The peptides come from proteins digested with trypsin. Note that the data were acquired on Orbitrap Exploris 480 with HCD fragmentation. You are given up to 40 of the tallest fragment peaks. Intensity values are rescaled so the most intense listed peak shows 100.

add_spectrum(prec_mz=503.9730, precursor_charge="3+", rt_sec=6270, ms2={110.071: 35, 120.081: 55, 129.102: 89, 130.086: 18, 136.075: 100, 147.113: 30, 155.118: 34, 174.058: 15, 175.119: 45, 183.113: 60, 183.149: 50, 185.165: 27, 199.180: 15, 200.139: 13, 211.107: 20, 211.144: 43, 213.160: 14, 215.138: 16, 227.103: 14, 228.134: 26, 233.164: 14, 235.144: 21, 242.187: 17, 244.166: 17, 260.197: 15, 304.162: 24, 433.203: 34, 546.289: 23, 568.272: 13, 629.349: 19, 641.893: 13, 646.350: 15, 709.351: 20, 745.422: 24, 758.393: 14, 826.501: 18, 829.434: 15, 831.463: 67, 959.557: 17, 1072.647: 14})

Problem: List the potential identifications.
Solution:
#1 LNPIIKPLMETIK (99%)

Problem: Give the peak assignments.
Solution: 129.102 y1-H2O, 130.086 y1-NH3, 147.113 y1, 200.139 a2, 211.107 b2-NH3, 228.134 b2, 242.187 y2-H2O, 260.197 y2, 641.893 y11^2, 831.463 y7, 959.557 y8, 1072.647 y9

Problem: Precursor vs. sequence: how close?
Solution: The error is -1.9 ppm, given a calculated m/z of 503.9740.

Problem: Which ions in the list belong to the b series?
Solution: b2.

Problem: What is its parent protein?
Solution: B-TFIID TATA-box binding protein associated factor 1 (Btaf1, E9QAE3), residues 873 to 885.